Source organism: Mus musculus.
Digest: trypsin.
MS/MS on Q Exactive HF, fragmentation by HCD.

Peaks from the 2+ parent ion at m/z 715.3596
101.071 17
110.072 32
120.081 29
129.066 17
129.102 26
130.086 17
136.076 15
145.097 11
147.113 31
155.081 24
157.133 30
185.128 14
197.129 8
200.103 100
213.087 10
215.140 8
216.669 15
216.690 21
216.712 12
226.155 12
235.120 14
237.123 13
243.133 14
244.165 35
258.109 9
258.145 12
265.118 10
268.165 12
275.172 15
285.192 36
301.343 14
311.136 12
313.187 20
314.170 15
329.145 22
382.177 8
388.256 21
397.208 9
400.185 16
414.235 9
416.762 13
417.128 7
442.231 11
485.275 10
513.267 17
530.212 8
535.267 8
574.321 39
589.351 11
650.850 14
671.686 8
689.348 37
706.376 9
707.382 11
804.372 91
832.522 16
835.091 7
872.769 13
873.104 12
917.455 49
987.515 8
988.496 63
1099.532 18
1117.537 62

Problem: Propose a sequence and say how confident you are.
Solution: GAAIEALN[Deamidated]DGELQK (99%)

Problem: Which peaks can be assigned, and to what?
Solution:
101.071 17 a(2)
110.072 32 ?
120.081 29 ?
129.066 17 b(2)
129.102 26 y(1)-18
130.086 17 y(1)-17
136.076 15 ?
145.097 11 ?
147.113 31 y(1)
155.081 24 ?
157.133 30 internal-AI-28
185.128 14 internal-AI
197.129 8 ?
200.103 100 b(3)
213.087 10 ?
215.140 8 internal-IE-28
216.669 15 ?
216.690 21 ?
216.712 12 ?
226.155 12 ?
235.120 14 ?
237.123 13 ?
243.133 14 internal-IE
244.165 35 ?
258.109 9 ?
258.145 12 y(2)-17
265.118 10 ?
268.165 12 ?
275.172 15 y(2)
285.192 36 a(4)
301.343 14 ?
311.136 12 ?
313.187 20 b(4)
314.170 15 internal-AIE
329.145 22 ?
382.177 8 ?
388.256 21 y(3)
397.208 9 ?
400.185 16 ?
414.235 9 a(5)
416.762 13 ?
417.128 7 internal-N[Deamidated]DGE
442.231 11 b(5)
485.275 10 a(6)
513.267 17 b(6)
530.212 8 ?
535.267 8 ?
574.321 39 y(5)
589.351 11 ?
650.850 14 ?
671.686 8 ?
689.348 37 y(6)
706.376 9 ?
707.382 11 ?
804.372 91 y(7)
832.522 16 ?
835.091 7 ?
872.769 13 ?
873.104 12 ?
917.455 49 y(8)
987.515 8 ?
988.496 63 y(9)
1099.532 18 y(10)-18
1117.537 62 y(10)

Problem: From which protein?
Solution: Hsc70-interacting protein (St13, Q99L47), residues 118 to 131.